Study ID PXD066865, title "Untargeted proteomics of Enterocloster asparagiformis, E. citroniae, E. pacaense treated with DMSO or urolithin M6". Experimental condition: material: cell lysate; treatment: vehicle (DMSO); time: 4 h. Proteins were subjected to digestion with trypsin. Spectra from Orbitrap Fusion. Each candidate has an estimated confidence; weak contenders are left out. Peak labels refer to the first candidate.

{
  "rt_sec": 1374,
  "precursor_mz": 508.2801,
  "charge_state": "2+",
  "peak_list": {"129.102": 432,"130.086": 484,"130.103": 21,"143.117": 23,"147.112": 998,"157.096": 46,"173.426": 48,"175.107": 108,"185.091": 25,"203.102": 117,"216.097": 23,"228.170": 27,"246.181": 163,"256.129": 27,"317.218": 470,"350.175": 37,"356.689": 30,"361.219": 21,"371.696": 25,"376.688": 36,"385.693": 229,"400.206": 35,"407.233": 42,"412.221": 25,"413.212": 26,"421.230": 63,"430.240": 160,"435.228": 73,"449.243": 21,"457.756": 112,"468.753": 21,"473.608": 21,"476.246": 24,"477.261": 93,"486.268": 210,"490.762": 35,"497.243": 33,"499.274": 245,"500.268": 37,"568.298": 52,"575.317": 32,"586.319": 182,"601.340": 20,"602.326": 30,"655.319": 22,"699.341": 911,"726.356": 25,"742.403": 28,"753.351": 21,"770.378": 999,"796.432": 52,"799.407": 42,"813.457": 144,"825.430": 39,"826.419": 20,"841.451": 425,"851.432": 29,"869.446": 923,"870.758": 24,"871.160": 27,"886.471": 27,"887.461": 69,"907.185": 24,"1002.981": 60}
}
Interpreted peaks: 770.378 b8, 147.112 y1, 869.446 b9, 699.341 b7, 130.086 y1-NH3, 317.218 y3, 129.102 y1-H2O, 841.451 a9, 499.274 parent-H2O^2, 385.693 b8^2, 586.319 y6, 246.181 y2, 430.240 b4, 813.457 y8, 203.102 b2, 457.756 y9^2, 175.107 a2, 435.228 b9^2, 796.432 y8-NH3, 407.233 y8^2, 350.175 b7^2, 376.688 b8-H2O^2, 851.432 b9-H2O, 256.129 b3-H2O, 228.170 y2-H2O, 413.212 b4-NH3, 185.091 b2-H2O, 449.243 y9-NH3^2, 753.351 b8-NH3
Candidate sequences:
1) TTARPGDAVK 0.99
PTMs: none | Elemental formula: C42H74N14O15 | Intensity explained: 85% | Bonds covered: 6 of 9 | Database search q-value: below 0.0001 | Protein match: ABC transporter, ATP-binding protein (CLOSTASPAR_02609, C0D028) | Residues: 340-349 | Species: [Clostridium] asparagiforme | Neutral mass: 1014.546 Da | Order taken from the database: A3-R4, P5-D7